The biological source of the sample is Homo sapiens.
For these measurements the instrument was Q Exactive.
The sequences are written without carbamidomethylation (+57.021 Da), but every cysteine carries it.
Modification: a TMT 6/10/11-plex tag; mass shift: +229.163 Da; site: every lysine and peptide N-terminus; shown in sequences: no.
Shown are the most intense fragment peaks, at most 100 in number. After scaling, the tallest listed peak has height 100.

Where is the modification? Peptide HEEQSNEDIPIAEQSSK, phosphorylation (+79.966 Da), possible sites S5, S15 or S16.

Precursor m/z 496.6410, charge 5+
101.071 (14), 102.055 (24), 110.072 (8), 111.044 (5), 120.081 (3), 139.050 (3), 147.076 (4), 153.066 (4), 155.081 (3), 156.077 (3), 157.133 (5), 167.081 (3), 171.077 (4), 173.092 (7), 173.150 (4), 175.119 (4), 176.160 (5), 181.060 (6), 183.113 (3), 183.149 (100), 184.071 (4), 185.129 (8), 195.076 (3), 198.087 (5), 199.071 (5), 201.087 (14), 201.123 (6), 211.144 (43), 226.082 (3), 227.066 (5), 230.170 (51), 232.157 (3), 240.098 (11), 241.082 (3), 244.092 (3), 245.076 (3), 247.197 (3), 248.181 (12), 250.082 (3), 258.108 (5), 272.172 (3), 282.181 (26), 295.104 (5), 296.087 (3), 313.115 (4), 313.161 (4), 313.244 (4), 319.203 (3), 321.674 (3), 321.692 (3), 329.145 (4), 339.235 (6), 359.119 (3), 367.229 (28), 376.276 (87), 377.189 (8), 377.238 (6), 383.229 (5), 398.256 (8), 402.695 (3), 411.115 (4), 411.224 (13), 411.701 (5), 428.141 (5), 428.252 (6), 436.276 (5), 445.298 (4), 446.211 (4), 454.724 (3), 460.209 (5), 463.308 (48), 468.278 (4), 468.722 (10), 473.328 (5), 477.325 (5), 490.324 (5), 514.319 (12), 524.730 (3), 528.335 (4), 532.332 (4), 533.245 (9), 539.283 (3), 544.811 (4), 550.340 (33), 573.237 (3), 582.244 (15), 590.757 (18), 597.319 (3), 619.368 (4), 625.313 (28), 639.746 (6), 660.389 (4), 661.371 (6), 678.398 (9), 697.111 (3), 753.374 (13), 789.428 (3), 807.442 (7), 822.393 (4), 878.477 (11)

Putting the modification on S5 matches y3 at 550.340, y4 at 678.398 and y6 at 878.477; putting it on S15 does not. Localization to S5 is in line with y2 at 463.308, y3 at 550.340 and y6 at 878.477; localization to S16 is not. Localized to S5: HEEQS(ph)NEDIPIAEQSSK.

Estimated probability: 99%
Peaks accounted for:
376.276 y1
463.308 y2
232.157 y2++
550.340 y3
678.398 y4
807.442 y5
878.477 y6
544.811 y8++
367.229 b1
625.313 b3
313.161 b3++
753.374 b4
377.189 b4++
639.746 b8++
445.298 y2-H2O
532.332 y3-H2O
660.389 y4-H2O
661.371 y4-NH3
789.428 y5-H2O
822.393 b5-H3PO4
411.701 b5-H3PO4++
468.722 b6-H3PO4++
533.245 b7-H3PO4++
590.757 b8-H3PO4++
339.235 a1
468.278 a2
597.319 a3
157.133 internal IA-CO
173.092 internal AE-CO
183.149 internal IP-CO
185.129 internal IA
201.087 internal AE
211.144 internal IP
226.082 internal NE-H2O
227.066 internal ED-H2O
240.098 internal EQ-H2O
244.092 internal NE
245.076 internal ED
258.108 internal EQ
282.181 internal PIA
329.145 internal AEQ
359.119 internal NED
411.224 internal PIAE
539.283 internal PIAEQ
101.071 Q immonium
102.055 E immonium
110.072 H immonium
230.170 cleaved tag